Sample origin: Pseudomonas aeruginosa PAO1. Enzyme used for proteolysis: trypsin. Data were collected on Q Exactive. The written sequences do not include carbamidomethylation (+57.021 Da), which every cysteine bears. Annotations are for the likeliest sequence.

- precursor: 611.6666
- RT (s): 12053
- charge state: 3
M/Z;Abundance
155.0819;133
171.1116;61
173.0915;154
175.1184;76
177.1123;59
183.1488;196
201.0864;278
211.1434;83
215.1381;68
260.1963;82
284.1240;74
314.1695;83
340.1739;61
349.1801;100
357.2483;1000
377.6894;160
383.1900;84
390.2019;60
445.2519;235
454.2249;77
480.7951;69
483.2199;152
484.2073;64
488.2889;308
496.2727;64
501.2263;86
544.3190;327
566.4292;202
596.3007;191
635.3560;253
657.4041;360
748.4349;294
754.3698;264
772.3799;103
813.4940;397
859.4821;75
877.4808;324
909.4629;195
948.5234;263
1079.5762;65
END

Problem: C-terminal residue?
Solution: Lysine, symbol K.

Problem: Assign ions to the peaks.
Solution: int AT-H2O (155.0819), int GL (171.1116), int AT (173.0915), int AE (201.0864), int LT (215.1381), y2+ (260.1963), b3-NH3+ (284.1240), int AEL (314.1695), y3+ (357.2483), int ELF (390.2019), b5-H2O+ (483.2199), b5-NH3+ (484.2073), y4+ (488.2889), b5+ (501.2263), b6-H2O+ (596.3007), y5+ (635.3560), y6+ (748.4349), b8-H2O+ (754.3698), b8+ (772.3799), y7+ (877.4808), y8+ (948.5234)

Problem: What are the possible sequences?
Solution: QATAELTGLAELFMPIK (prob. 0.99)
Further peaks fit a co-eluting peptide: LPGLDAAAAEIGVLVQAAR (3+), giving y1+ (175.1184), b2+ (211.1434), y4+ (445.2519), b5+ (496.2727), y5+ (544.3190), y6+ (657.4041), y8+ (813.4940), b10+ (909.4629), b12+ (1079.5762)